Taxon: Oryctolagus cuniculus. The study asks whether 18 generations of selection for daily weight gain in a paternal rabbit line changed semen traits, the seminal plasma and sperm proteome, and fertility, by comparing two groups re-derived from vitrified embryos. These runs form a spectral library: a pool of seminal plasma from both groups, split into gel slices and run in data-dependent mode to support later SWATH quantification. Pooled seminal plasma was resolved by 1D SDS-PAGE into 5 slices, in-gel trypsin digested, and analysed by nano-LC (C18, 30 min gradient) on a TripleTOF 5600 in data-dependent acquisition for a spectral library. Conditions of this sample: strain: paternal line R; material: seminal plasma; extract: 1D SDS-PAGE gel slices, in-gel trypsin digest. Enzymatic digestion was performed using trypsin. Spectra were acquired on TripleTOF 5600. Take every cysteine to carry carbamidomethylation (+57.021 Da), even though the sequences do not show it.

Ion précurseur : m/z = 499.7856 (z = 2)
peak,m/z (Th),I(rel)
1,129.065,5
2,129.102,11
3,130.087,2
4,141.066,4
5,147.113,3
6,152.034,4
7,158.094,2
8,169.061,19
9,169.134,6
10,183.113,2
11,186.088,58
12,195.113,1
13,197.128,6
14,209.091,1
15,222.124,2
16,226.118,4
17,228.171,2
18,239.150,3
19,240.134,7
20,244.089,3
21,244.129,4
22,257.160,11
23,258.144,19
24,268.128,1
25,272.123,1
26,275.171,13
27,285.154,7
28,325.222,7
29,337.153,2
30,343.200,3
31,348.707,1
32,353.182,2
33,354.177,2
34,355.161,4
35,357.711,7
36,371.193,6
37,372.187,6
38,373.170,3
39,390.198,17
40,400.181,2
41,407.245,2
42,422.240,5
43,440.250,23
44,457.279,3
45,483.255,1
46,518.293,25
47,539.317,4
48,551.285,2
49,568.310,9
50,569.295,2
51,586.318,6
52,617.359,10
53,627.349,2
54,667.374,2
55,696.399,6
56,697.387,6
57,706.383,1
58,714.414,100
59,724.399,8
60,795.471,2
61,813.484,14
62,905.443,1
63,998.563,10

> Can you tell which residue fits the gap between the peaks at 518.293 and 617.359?
The difference is 99.066, which corresponds to valine (V), residue mass 99.068.

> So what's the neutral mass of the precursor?
From (m/z − 1.00728) × 2 we get 997.557 Da.

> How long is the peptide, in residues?
Length: 9 residues.

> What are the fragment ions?
129.102 = y1-H2O | 130.087 = y1-NH3 | 147.113 = y1 | 158.094 = a2 | 169.061 = b2-NH3 | 169.134 = int. VP-CO | 186.088 = b2 | 197.128 = int. VP | 228.171 = int. VK | 244.129 = int. KD | 257.160 = a3 | 258.144 = y2-NH3 | 268.128 = b3-NH3 | 275.171 = y2 | 285.154 = b3 | 325.222 = int. PVK | 343.200 = int. VKD | 348.707 = y6-H2O^2 | 357.711 = y6^2 | 372.187 = y3-H2O | 373.170 = y3-NH3 | 390.198 = y3 | 407.245 = y7^2 | 440.250 = int. PVKD | 518.293 = y4 | 568.310 = int. PVKDQ | 617.359 = y5 | 696.399 = y6-H2O | 697.387 = y6-NH3 | 706.383 = b7-H2O | 714.414 = y6 | 724.399 = b7 | 795.471 = y7-H2O | 813.484 = y7 | 998.563 = parent

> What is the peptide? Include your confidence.
  GQVPVKDQK: high

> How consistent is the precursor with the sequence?
Using the theoretical m/z of 499.7851, one obtains an error of +1.0 ppm.

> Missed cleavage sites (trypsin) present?
Number missed: 1, directly after K6.

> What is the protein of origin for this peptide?
Semen coagulum protein (SVP200, A0A7M1IL81), residues 873 to 881.